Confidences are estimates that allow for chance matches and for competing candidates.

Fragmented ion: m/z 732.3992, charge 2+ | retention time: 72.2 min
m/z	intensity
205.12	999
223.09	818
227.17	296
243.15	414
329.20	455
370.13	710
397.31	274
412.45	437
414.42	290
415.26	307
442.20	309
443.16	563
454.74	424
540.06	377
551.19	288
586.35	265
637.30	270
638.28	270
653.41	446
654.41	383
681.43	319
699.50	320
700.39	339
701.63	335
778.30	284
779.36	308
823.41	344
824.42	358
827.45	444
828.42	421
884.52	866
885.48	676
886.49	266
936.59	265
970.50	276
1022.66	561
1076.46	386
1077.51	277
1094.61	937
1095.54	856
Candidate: SALGLKEQGPLFGF
Estimated confidence: 99%
Mods: none
Chemical formula: C69H106N16O19
Mass error: +1.3 ppm
Matched intensity: 44%
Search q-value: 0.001
Observed mass: 1462.784 Da
Assignments:
205.12	999	y2-H2O+
223.09	818	y2+
227.17	296	none
243.15	414	none
329.20	455	b4+
370.13	710	y3+
397.31	274	none
412.45	437	none
414.42	290	b8++ or a5+
415.26	307	none
442.20	309	b5+
443.16	563	none
454.74	424	none
540.06	377	none
551.19	288	none
586.35	265	none
637.30	270	y6+
638.28	270	none
653.41	446	y12++
654.41	383	none
681.43	319	b7-H2O+
699.50	320	b7+
700.39	339	none
701.63	335	none
778.30	284	none
779.36	308	none
823.41	344	none
824.42	358	none
827.45	444	b8+
828.42	421	none
884.52	866	b9+
885.48	676	none
886.49	266	none
936.59	265	none
970.50	276	none
1022.66	561	y9+
1076.46	386	none
1077.51	277	none
1094.61	937	b11+
1095.54	856	none

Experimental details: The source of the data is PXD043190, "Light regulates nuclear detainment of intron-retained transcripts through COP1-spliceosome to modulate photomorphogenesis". Taxon: Arabidopsis thaliana. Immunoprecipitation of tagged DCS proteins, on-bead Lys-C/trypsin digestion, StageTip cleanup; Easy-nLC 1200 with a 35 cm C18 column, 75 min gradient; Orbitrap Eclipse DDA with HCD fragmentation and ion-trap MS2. Sample details: genotype: DCS5 overexpression (YFP tag); treatment: immunoprecipitation bait DCS5 (YFP tag). Cleavage enzyme: trypsin. Fragmentation type: HCD. Fragment tolerance: 0.5 m/z.